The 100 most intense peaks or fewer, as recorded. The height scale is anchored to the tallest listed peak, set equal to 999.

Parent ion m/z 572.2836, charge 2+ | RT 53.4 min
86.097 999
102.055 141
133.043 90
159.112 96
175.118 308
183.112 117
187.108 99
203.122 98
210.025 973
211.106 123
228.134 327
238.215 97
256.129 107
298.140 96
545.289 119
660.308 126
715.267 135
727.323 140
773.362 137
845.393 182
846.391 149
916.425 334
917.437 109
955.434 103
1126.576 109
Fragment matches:
86.10	immonium L/I
133.04	immonium C(cam)
175.12	y1
211.11	b2-NH3
228.13	b2
545.29	y4
660.31	y5
845.39	y7
846.39	y7 isotope
916.43	y8
917.44	y8 isotope
What it could be: {"LNAGQDC(cam)PIR": "99%"}
PTMs: carbamidomethylation on C7 | Elemental formula: C46H78N16O16S | Monoisotopic mass: 1142.5502 Da | Cleavages seen: 5 of 9 | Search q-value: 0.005 | Source protein: Aminopeptidase (THAPS_269937, B5YLN3) | Protein positions: 480-489 | Observed mass: 1142.553 Da | Residues whose order the peaks leave open: L1-N2, G4-Q5, C7-I9

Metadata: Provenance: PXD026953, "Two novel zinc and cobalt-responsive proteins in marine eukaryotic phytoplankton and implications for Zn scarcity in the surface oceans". Conditions of this sample: organism: Thalassiosira pseudonana; strain: CCMP1335; material: whole cells; treatment: zinc added (no cobalt); time: log phase; medium: EDTA-buffered trace metal seawater medium. Peptides were generated by digestion with trypsin. Note that the instrument was Q Exactive.